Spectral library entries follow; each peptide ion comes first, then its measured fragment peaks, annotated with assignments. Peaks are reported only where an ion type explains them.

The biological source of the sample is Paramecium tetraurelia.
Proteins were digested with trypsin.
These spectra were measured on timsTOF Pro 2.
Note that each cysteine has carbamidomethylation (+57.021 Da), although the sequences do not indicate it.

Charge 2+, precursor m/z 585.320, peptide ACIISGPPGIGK
84.082	12	imm. K-NH3
86.097	85	imm. L/I
129.102	15	y1-H2O
147.113	10	y1
204.080	10	a2
204.134	8	y2
232.075	49	b2
345.159	32	b3
568.344	20	y6
625.371	13	y7
712.398	100	y8
825.485	18	y9
938.571	16	y10
Confidence: 99%

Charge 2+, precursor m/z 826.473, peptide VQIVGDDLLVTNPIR
200.137	2	a2
211.107	9	b2-NH3
228.133	65	b2
341.217	28	b3
385.254	4	y3
499.297	3	y4
600.345	15	y5
699.412	21	y6
812.495	15	y7
925.580	13	y8
1040.604	5	y9
1212.655	100	y11
1311.719	88	y12
1424.805	63	y13
Confidence: 99%

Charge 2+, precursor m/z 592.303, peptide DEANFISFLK
84.045	8	imm. E-H2O
84.081	6	imm. K-NH3
86.097	17	imm. L/I
88.039	21	a1
102.055	7	imm. E
120.080	12	imm. F
130.086	7	y1-NH3
147.112	20	y1
217.081	100	a2
245.076	97	b2
260.196	9	y2
262.119	8	int. NF
316.111	12	b3
407.264	10	y3
494.297	58	y4
607.379	27	y5
754.447	20	y6
868.485	42	y7
939.518	43	y8
Confidence: 99%